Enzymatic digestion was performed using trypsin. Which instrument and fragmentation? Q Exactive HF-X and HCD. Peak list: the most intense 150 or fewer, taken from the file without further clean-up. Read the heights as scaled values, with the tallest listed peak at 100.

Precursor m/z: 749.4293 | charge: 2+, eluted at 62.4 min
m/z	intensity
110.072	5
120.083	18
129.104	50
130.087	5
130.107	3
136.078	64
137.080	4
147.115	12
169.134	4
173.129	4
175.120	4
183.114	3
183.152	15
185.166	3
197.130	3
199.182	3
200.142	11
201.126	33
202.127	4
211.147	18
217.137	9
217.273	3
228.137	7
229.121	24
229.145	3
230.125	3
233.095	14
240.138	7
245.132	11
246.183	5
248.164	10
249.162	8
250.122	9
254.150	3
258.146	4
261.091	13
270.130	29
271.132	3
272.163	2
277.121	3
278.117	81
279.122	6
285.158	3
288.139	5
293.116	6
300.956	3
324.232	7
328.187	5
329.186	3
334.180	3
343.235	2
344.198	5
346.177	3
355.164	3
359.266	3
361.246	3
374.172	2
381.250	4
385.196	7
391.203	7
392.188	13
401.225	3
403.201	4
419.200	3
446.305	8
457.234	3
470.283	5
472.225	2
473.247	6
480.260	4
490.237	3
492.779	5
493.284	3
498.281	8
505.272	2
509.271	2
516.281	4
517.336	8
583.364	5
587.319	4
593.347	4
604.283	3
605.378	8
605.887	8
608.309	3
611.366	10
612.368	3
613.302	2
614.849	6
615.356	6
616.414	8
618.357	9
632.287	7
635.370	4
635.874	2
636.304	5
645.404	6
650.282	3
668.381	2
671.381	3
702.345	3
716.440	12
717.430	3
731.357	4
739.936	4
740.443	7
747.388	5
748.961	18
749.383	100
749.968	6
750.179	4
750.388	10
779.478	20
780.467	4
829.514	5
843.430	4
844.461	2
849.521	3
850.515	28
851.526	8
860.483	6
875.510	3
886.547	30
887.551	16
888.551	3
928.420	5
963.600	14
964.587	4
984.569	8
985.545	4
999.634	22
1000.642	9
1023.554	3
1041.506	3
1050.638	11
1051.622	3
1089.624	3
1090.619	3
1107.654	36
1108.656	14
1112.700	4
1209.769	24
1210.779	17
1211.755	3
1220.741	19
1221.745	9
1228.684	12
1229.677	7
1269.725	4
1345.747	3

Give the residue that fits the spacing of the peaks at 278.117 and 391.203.
The match is leucine or isoleucine (L/I): gap 113.086, residue mass 113.084.

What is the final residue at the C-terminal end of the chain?
Lysine, i.e. K.

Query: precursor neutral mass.
Take the m/z, subtract 1.00728, multiply what remains by 2, and you get 1496.844 Da.

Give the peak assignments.
- y1+ +K, 147.115
- y2+ +V, 246.183
- y3+ +L, 359.266
- y4+ +S, 446.305
- y5+ +A, 517.336
- y6+ +V, 616.414
- y7+ +Y, 779.478
- y8+ +A, 850.515
- y9+ +L, 963.600
- y10+ +S, 1050.638
- y11+ +G, 1107.654
- y12+ +L, 1220.741
- b2+ +YN, 278.117
- b3+ +L, 391.203
- y1-H2O+, 129.104
- y1-NH3+, 130.087
- b2-NH3+, 261.091
- b3-NH3+, 374.172
- a2+, 250.122
- internal-LGS-H2O, 240.138
- internal-LGS, 258.146
- internal-SLA, 272.163
- internal-NLG, 285.158
- internal-GSLA, 329.186
- internal-AYV, 334.180
- immonium Y, 136.078
- y1-H2O+ isotope, 130.107
- immonium Y isotope, 137.080
- b2+ isotope, 279.122
- y8+ isotope, 851.526
- y11+ isotope, 1108.656
- y12+ isotope, 1221.745

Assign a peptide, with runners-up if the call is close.
YNLGSLAYVASLVK [99%]

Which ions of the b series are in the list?
b2 and b3.

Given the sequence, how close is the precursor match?
Calculated m/z 749.4192 implies an error of +13.5 ppm.

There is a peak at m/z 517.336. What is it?
That's y5+ at m/z 517.336, in other words the last 5 residues (ASLVK), charge 1+.

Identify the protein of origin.
Diacylglycerol kinase family lipid kinase (MX635_04900, A0AAW8R8P9, Carnobacterium divergens), residues 174 to 187 (not unique: other genes encoding it, 1).